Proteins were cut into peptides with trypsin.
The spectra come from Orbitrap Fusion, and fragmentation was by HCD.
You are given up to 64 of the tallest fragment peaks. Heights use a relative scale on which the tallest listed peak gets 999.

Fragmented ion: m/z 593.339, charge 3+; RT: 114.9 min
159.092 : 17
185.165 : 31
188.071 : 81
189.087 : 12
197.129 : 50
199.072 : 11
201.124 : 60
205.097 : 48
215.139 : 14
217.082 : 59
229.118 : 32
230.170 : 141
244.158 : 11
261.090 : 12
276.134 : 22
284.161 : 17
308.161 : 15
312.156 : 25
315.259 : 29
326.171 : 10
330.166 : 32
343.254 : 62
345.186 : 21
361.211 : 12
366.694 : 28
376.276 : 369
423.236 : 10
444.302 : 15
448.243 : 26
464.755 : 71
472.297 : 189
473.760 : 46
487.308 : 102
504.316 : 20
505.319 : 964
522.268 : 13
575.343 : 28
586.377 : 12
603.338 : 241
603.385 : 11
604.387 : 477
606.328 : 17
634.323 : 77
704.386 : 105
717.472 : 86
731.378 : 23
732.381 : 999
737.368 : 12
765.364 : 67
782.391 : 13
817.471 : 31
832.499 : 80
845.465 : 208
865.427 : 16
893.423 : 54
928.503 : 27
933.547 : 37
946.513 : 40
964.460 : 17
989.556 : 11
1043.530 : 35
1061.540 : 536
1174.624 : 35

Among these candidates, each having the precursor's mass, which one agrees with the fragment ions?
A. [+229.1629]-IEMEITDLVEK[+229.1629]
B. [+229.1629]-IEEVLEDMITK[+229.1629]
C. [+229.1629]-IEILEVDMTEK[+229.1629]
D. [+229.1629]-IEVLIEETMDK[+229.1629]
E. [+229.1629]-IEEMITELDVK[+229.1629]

The answer is A, [+229.1629]-IEMEITDLVEK[+229.1629].

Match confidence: high
Marked peaks:
  189.087 TD-CO internal
  197.129 IT-H2O internal
  199.072 TD-H2O internal
  201.124 DL-CO internal
  215.139 IT internal
  217.082 TD internal
  229.118 DL internal
  230.170 intact tag
  244.158 y2-H2O++
  261.090 EM internal
  312.156 ITD-H2O internal
  315.259 a1
  330.166 ITD internal
  343.254 b1
  376.276 y1
  444.302 a2
  472.297 b2
  487.308 y2-H2O
  505.319 y2
  575.343 a3
  586.377 y3-H2O
  603.338 b3
  604.387 y3
  704.386 a4
  717.472 y4
  732.381 b4
  817.471 a5
  832.499 y5
  845.465 b5
  928.503 b6-H2O
  933.547 y6
  946.513 b6
  1043.530 b7-H2O
  1061.540 b7
  1174.624 b8